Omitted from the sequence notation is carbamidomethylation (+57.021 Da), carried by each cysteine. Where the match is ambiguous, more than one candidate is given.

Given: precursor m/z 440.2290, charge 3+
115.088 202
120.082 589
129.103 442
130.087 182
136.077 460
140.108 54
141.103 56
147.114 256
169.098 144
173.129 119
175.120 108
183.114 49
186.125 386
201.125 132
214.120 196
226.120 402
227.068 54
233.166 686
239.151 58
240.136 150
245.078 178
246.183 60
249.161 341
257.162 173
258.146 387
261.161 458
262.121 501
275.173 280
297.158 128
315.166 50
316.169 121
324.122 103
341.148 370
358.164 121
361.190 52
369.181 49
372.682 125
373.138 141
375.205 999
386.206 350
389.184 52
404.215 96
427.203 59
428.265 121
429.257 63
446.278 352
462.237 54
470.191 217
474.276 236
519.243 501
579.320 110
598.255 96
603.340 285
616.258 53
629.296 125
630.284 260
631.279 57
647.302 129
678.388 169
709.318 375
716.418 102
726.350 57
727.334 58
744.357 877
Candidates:
1. LFNVTPQDEQK | 0.99
Mods: none
Molecular formula: C58H91N15O20
Calculated monoisotopic mass: 1317.6565 Da
Precursor error: +6.6 ppm
Species: Homo sapiens
Fragment ions: y(1) = 147.114 | y(2) = 275.173 | y(3) = 404.215 | y(4) = 519.243 | y(5) = 647.302 | y(6) = 744.357 | y(6)^2 = 372.682 | b(2) = 261.161 | b(3) = 375.205 | b(4) = 474.276 | y(1)-H2O = 129.103 | y(1)-NH3 = 130.087 | y(2)-H2O = 257.162 | y(2)-NH3 = 258.146 | y(3)-H2O = 386.206 | y(5)-H2O = 629.296 | y(6)-H2O = 726.350 | y(6)-NH3 = 727.334 | a(2) = 233.166 | a(4) = 446.278 | internal VT-CO = 173.129 | internal VT-H2O = 183.114 | internal NV-CO = 186.125 | internal VT = 201.125 | internal NV = 214.120 | internal PQ = 226.120 | internal DE-H2O = 227.068 | internal DE = 245.078 | internal FN = 262.121 | internal NVT-H2O = 297.158 | internal NVT = 315.166 | internal PQD = 341.148 | internal FNV = 361.190 | internal QDE = 373.138 | internal FNVT = 462.237 | internal PQDE = 470.191 | immonium F = 120.082

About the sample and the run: In terms of species, the sample is from Homo sapiens. The proteins had been digested by trypsin. Ions fragmented via HCD.